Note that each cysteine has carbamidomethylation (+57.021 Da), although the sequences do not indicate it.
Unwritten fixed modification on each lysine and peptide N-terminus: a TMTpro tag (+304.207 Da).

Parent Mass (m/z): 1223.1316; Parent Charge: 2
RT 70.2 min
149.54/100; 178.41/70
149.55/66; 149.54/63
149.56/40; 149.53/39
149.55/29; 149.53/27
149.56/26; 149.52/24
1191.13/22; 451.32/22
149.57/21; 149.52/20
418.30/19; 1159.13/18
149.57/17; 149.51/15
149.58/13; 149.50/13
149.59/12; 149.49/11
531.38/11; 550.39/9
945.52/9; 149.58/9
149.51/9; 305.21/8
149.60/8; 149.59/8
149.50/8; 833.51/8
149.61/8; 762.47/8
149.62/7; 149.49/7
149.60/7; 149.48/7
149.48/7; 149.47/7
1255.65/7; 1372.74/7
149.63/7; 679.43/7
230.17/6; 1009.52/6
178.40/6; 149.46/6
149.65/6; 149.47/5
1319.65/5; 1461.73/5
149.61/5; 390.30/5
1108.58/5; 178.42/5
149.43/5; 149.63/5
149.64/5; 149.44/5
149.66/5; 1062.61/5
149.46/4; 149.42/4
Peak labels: y1 = 451.32; y2 = 550.39; y3 = 679.43; b1 = 418.30; b2 = 531.38; b6 = 1009.52; b8 = 1319.65; y4-CH4SO = 762.47; y5-CH4SO = 833.51; y7-CH4SO = 1062.61; y9-CH4SO = 1372.74; b6-CH4SO = 945.52; b7-CH4SO = 1108.58; b8-CH4SO = 1255.65; a1 = 390.30; precursor-CH4SO^2+ = 1191.13; intact tag = 305.21
Possible sequences:
1. LLM(ox)SEDYFTQAM(ox)EVK - 90%
Modifications: oxidation on M3 and oxidation on M12; Mass error: +0.9 ppm; Share of listed intensity explained: 17%

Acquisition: Sample: Homo sapiens. The study asks whether O-acetyl-ADP-ribose, a byproduct of sirtuin deacetylation, and related metabolites bind proteins. HCT116 cell lysates were treated with water or each metabolite, heated over a temperature gradient, and the soluble proteome was quantified in one TMTpro multiplex using a proteome integral solubility (PISA) assay. The runs are basic reversed-phase fractions of that single multiplex. Recorded for this sample: strain: HCT116; material: cell lysate; extract: soluble fraction after 48-58 °C heat gradient; multiplexed treatments: water control, O-acetyl-ADP-ribose, ADP-ribose, nicotinamide, NAD, AMP (1 mM each). Proteins were cut into peptides with trypsin. Fragmentation was carried out by HCD, with Orbitrap Fusion Lumos as the instrument.